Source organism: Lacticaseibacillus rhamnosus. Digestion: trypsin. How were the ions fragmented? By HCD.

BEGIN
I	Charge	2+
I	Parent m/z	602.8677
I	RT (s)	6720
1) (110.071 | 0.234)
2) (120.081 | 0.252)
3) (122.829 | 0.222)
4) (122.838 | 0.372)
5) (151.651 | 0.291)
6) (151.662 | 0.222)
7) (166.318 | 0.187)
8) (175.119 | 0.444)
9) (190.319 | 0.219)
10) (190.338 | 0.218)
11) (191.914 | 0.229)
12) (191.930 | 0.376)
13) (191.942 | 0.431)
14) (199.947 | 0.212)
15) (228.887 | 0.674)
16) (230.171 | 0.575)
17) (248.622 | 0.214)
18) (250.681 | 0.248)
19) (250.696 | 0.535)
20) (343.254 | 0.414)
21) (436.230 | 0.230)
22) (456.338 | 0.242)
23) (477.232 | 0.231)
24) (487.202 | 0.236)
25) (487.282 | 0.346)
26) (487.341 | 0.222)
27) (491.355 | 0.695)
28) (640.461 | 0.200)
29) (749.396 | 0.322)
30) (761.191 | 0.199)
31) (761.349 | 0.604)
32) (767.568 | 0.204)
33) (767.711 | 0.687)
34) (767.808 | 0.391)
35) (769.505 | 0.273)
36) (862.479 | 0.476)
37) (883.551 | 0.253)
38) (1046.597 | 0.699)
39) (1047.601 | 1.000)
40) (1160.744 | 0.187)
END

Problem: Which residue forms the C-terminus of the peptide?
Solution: R (arginine).

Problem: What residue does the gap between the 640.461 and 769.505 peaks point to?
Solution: The observed gap, 129.044, agrees with the residue mass of glutamate (E), 129.043.

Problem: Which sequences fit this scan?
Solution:
1) [+229.1629]-IILAENFR, 0.99

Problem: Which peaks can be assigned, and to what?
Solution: 120.081 = immonium F; 175.119 = y(1); 230.171 = whole tag; 343.254 = b(1); 436.230 = y(3); 456.338 = b(2); 640.461 = b(4); 749.396 = y(6); 769.505 = b(5); 862.479 = y(7); 883.551 = b(6)

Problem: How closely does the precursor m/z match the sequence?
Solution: Error +2.5 ppm vs. calculated m/z 602.8662.